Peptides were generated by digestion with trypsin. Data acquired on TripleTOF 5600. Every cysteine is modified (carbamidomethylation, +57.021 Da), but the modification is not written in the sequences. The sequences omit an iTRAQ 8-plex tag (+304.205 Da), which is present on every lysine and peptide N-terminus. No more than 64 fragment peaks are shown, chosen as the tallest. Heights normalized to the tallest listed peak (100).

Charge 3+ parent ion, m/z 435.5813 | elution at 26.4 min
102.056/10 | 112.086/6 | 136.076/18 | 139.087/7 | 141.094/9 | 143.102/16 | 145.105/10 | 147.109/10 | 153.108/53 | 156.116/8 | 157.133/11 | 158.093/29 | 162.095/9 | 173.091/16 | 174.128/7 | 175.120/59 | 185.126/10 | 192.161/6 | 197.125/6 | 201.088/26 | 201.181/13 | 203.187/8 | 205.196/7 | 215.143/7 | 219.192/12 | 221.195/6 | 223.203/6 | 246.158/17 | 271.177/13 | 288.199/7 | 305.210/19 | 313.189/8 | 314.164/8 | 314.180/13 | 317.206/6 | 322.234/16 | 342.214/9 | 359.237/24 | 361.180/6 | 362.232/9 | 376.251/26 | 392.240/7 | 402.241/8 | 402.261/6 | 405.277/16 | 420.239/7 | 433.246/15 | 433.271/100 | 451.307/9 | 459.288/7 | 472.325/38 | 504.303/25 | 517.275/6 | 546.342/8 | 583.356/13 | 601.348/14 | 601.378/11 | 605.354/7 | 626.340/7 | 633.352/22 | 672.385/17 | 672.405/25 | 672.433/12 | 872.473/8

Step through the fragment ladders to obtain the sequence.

Precursor m/z 435.5813, charge 3+, neutral mass 1303.722 Da.

y-ion series, C-terminus onward, starting at 19.018 (water plus a proton):
y1 175.120: +156.102 = R
y2 288.199: +113.079 = L/I
y3 359.237: +71.038 = A
y4 472.325: +113.088 = L/I
y5 601.378: +129.053 = E
y6 672.405: +71.027 = A
y8 872.473: +200.068 = a gap, perhaps A + E
From the final y ion to the whole peptide (MH+): 432.26 = Q with the terminal +304.21

b ladder, read from the N-terminal end, beginning with a proton (1.007):
b1 433.271: +432.264 = Q with the terminal +304.21
b2 504.303: +71.032 = A
b3 633.352: +129.049 = E

Match: QAEAELALR, calculated mass 1303.740 Da. These steps cannot tell L from I.

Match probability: 99%
Fragment assignments:
y1: 175.120
y2: 288.199
y3: 359.237
y4: 472.325
y5: 601.378
y6: 672.405
y8: 872.473
b1: 433.271
b2: 504.303
b3: 633.352
y1-NH3: 158.093
y2-NH3: 271.177
y3-NH3: 342.214
y5-H2O: 583.356
a1: 405.277
a3: 605.354
int AE-CO: 173.091
int AE: 201.088
immonium E: 102.056
immonium R-NH3: 112.086